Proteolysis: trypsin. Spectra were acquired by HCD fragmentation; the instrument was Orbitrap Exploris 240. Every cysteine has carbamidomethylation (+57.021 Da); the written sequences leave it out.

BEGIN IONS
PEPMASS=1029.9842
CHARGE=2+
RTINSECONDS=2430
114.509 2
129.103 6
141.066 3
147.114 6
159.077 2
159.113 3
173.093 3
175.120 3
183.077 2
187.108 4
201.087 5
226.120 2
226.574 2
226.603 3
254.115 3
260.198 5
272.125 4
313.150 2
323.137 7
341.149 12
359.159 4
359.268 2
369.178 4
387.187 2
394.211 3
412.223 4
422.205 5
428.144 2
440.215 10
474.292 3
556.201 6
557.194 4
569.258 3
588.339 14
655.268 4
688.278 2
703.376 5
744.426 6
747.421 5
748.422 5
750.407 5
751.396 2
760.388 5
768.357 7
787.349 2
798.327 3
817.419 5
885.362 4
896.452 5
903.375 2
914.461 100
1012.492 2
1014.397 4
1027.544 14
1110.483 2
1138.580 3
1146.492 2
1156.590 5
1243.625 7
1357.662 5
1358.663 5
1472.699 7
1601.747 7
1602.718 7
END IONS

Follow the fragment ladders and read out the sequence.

Precursor at m/z 1029.9842 and 2+, hence neutral mass 2057.954 Da.

y series, C-terminal residue first, counted from water plus a proton (19.018):
y1 147.114: +128.096 = K
y2 260.198: +113.084 = L/I
y3 359.268: +99.070 = V
y4 474.292: +115.024 = D
y5 588.339: +114.047 = N
y6 703.376: +115.037 = a mass that would fit D
y7 760.388: +57.012 = G
y8 817.419: +57.031 = G
y9 914.461: +97.042 = P
y10 1027.544: +113.083 = L/I
y11 1156.590: +129.046 = E
y12 1243.625: +87.035 = S
y13 1357.662: +114.037 = N
y14 1472.699: +115.037 = D
y15 1601.747: +129.048 = E
Step from the last y ion to MH+: 457.21 = an unassigned stretch

b ions: N-terminus first, starting mass one proton (1.007):
b2 201.087: +200.080 = possibly A + E (order not shown)
b3 272.125: +71.038 = A
b4 359.159: +87.034 = S
b? 903.375: +544.216 = an unassigned stretch

The complement of y 1601.747 lies 99.06 from b 359.159: V

These steps get as far as {200.080}ASVEDNSELPGG{115.037}NDVLK, leaving the gaps open. Mass does not tell L from I, so L stands for either.

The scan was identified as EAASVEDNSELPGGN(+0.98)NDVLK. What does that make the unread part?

Gap 200.080 -> EA (200.080)
Gap 115.037 -> N(+0.98) (115.027)
The whole peptide comes to 2057.939 Da, against 2057.954 measured.

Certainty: probable
Peak identities: 129.10 (y1-H2O) | 141.07 (internal AS-H2O) | 147.11 (y1) | 159.08 (internal AS) | 159.11 (internal SV-CO) | 173.09 (a2) | 183.08 (b2-H2O) | 187.11 (internal SV) | 201.09 (b2) | 254.12 (b3-H2O) | 260.20 (y2) | 272.13 (b3) | 341.15 (b4-H2O) | 359.16 (b4) | 359.27 (y3) | 387.19 (internal ASVE) | 440.22 (b5-H2O) | 474.29 (y4) | 556.20 (internal PGGN(+0.98)ND) | 569.26 (b6-H2O) | 588.34 (y5) | 703.38 (y6) | 760.39 (y7) | 798.33 (b8-H2O) | 817.42 (y8) | 885.36 (b9-H2O) | 896.45 (y9-H2O) | 903.38 (b9) | 914.46 (y9) | 1014.40 (b10-H2O) | 1027.54 (y10) | 1138.58 (y11-H2O) | 1156.59 (y11) | 1243.63 (y12) | 1357.66 (y13) | 1358.66 (y13 isotope) | 1472.70 (y14) | 1601.75 (y15)